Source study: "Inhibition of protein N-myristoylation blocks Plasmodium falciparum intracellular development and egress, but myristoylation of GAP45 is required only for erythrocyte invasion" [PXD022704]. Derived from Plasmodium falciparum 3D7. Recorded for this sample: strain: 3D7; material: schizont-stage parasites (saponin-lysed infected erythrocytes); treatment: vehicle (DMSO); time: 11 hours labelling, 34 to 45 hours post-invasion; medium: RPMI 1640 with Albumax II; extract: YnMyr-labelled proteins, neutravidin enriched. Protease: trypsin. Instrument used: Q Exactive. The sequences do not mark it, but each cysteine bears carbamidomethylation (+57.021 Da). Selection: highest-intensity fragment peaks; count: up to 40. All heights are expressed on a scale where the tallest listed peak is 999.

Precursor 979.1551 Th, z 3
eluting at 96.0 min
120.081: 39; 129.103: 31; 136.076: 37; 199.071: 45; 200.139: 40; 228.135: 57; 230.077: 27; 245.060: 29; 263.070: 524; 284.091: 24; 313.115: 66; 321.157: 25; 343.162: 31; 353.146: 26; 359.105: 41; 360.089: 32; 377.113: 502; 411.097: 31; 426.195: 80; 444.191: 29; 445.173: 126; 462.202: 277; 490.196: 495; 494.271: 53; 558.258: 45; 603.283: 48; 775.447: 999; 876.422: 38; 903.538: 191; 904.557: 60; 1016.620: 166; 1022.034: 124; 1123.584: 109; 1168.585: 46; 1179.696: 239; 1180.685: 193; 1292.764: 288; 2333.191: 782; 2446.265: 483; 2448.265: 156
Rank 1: M[Oxidation]DNILSGFENEYDVIYLKPLAGVYR
Assignment confidence: 0.90
Formula: C134H203N31O41S
Error: -1.3 ppm
Explained intensity: 85%
Cleavages seen: 11 of 24
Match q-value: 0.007
Source protein: Merozoite surface protein 1 (MSP1, Q8I0U8)
Residues: 1332-1356
Protein's organism: Plasmodium falciparum
Precursor neutral mass: 2934.443 Da
Peptide ends: one end was not made by the enzyme
Residues whose order the peaks leave open: M1-D2, G7-V14, P19-A21, G22-R25
Annotated peaks: 120.081 immonium F; 136.076 immonium Y; 199.071 b2-CH4SO; 200.139 internal NI-CO; 228.135 internal NI; 230.077 internal DN; 245.060 b2-H2O; 263.070 b2; 313.115 b3-CH4SO; 321.157 y2-NH3; 343.162 internal DNI; 359.105 b3-H2O; 360.089 b3-NH3; 377.113 b3; 462.202 a4; 490.196 b4; 494.271 y4; 603.283 b5; 775.447 y7; 903.538 y8; 1016.620 y9; 1123.584 y19^2; 1179.696 y10; 1292.764 y11; 2333.191 y20; 2446.265 y21